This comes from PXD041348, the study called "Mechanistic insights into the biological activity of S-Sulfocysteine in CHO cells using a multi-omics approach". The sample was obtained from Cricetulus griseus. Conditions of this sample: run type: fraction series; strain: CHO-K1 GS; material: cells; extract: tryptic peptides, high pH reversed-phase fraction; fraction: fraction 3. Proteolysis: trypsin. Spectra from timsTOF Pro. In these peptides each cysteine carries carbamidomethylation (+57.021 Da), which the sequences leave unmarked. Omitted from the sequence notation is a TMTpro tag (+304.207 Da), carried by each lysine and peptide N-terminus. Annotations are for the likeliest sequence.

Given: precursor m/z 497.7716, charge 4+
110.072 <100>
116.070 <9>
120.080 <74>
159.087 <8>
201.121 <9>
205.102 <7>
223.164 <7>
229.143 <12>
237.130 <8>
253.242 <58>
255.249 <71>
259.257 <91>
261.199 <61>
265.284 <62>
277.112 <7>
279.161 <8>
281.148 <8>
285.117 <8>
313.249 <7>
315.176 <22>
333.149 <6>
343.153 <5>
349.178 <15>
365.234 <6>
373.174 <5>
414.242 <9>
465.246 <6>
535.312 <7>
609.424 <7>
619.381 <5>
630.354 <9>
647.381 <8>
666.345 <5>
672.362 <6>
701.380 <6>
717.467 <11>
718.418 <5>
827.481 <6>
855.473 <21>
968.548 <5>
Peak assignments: b3 +RGE at 647.381; b4 +A at 718.418; b5 +H at 855.473; b6 +L at 968.548; b3-17 at 630.354; b4-17 at 701.380; a3 at 619.381; a5 at 827.481; imm H at 110.072; imm F at 120.080
Candidates:
- RGEAHLAVNDFDLAR (confidence 90%)
Mods: only the fixed ones
Monoisotopic mass: 1987.0560 Da
Precursor error: +0.6 ppm
Cleavages seen: 4 of 14
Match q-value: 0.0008
Observed mass: 1987.057 Da